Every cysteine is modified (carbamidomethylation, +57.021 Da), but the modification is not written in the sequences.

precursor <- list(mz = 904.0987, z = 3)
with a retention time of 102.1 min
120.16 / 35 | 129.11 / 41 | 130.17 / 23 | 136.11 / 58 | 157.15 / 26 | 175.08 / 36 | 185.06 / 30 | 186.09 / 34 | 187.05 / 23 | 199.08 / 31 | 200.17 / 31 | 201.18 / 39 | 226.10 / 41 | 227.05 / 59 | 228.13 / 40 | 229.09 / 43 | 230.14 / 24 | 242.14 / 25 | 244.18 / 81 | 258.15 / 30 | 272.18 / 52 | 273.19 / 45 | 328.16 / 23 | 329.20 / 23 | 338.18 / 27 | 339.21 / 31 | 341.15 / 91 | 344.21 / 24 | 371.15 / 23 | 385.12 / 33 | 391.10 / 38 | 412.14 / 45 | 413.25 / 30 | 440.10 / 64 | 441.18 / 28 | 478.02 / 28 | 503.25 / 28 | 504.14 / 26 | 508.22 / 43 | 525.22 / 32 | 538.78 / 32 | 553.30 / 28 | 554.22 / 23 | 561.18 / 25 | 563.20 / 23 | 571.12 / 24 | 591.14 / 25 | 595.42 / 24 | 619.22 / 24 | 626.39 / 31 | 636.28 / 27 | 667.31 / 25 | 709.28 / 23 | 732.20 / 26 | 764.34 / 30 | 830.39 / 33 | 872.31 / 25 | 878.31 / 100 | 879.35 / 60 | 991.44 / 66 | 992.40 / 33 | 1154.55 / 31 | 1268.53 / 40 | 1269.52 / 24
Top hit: GESCDDLLPENVLNYINQQGLYR
Assignment confidence: confident
Other possibilities: none
Chemical formula: C116H180N32O41S | Theoretical neutral mass: 2709.2704 Da | Mass error: +1.4 ppm | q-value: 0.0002 | Precursor neutral mass: 2709.274 Da
Matched peaks: immonium Y = 136.11, y(1) = 175.08, y(3)++ = 226.10, y(2) = 338.18, y(4) = 508.22, y(5)-NH3 = 619.22, y(5) = 636.28, y(6) = 764.34, b(8)-H2O = 872.31, y(7) = 878.31, y(7) M+1 = 879.35, y(8) = 991.44, y(8) M+1 = 992.40, y(9) = 1154.55, y(10) = 1268.53, y(10) M+1 = 1269.52

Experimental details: The sample was prepared from Salmonella phage SPN3US. The digestion used trypsin. Data acquired on Orbitrap Fusion Lumos. Fragment m/z values are accurate only to about 0.5.